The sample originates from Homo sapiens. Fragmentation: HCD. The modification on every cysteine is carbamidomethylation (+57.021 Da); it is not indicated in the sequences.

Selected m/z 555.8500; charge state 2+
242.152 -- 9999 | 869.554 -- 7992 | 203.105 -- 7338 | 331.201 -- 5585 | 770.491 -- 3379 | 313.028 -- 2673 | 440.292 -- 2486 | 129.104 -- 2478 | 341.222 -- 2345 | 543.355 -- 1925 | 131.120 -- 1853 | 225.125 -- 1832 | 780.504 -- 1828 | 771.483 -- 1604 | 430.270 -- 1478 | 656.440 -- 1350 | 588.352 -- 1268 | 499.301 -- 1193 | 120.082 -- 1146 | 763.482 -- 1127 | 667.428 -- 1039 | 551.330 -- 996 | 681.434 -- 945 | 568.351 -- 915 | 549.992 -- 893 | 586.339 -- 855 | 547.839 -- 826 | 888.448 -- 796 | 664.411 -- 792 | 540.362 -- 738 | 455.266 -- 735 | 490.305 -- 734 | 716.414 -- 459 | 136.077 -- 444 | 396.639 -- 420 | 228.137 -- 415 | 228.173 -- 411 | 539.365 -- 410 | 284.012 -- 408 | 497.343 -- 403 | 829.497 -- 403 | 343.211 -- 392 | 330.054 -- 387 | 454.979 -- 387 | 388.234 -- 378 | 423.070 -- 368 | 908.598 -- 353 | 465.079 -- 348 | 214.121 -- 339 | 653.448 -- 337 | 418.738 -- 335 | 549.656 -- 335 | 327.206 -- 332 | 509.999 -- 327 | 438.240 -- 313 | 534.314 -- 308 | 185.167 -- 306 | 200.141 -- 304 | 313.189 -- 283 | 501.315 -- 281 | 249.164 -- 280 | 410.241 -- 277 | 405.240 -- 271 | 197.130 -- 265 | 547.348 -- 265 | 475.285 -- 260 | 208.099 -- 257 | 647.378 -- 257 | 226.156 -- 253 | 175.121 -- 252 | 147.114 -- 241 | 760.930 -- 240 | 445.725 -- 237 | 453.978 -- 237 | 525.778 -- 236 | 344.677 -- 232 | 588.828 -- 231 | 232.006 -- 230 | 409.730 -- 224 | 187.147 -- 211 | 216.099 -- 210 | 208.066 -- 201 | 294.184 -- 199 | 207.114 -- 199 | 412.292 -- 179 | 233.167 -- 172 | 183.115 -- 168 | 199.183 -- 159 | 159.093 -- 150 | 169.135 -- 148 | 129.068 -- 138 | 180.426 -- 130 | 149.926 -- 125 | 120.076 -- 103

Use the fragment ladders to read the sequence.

At charge 2+, a precursor m/z of 555.8500 gives a neutral mass of 1109.685 Da.

y ladder, starting at 19.018 for water plus a proton, read from the C-terminus:
y2 203.105: +184.087 = a gap that fits P + S (order open)
y3 331.201: +128.096 = K
y4 430.270: +99.069 = V
y5 543.355: +113.085 = L/I
y6 656.440: +113.085 = L/I
y7 770.491: +114.051 = N
y8 869.554: +99.063 = V
From the last y ion to the whole peptide (MH+): 241.14 = a gap that fits L/I + Q (order open)

b series, reading in from the N-terminus, initial value a proton (1.007):
b2 242.152: +241.145 = a gap that fits L/I + Q (order open)
b3 341.222: +99.070 = V
b4 455.266: +114.044 = N
b5 568.351: +113.085 = L/I
b6 681.434: +113.083 = L/I
b7 780.504: +99.070 = V
b8 908.598: +128.094 = K
What remains between the final b ion and the whole peptide (MH+, less water)? 184.08 = a gap that fits P + S (order open)

That gives <241.145>VNLLVK<184.087>; these steps do not settle the rest. Leu and Ile weigh the same, so both are written L.

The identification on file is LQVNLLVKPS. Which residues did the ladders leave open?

241.145 = LQ (calculated 241.143)
184.087 = PS (calculated 184.085)
Its calculated mass is 1109.681 Da, and the precursor gives 1109.685.

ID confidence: 0.99
Fragment ions: y(2)+ 203.105, y(3)+ 331.201, y(4)+ 430.270, y(5)+ 543.355, y(6)+ 656.440, y(7)+ 770.491, y(8)+ 869.554, b(2)+ 242.152, b(3)+ 341.222, b(4)+ 455.266, b(5)+ 568.351, b(6)+ 681.434, b(7)+ 780.504, b(8)+ 908.598, y(3)-H2O+ 313.189, y(9)-H2O++ 490.305, b(2)-NH3+ 225.125, b(4)-NH3+ 438.240, b(5)-NH3+ 551.330, b(6)-NH3+ 664.411, b(7)-NH3+ 763.482, internal QV-CO 200.141, internal VN 214.121, internal KP 226.156, internal QV 228.137, internal VK 228.173, internal VNL 327.206, internal VNLL 440.292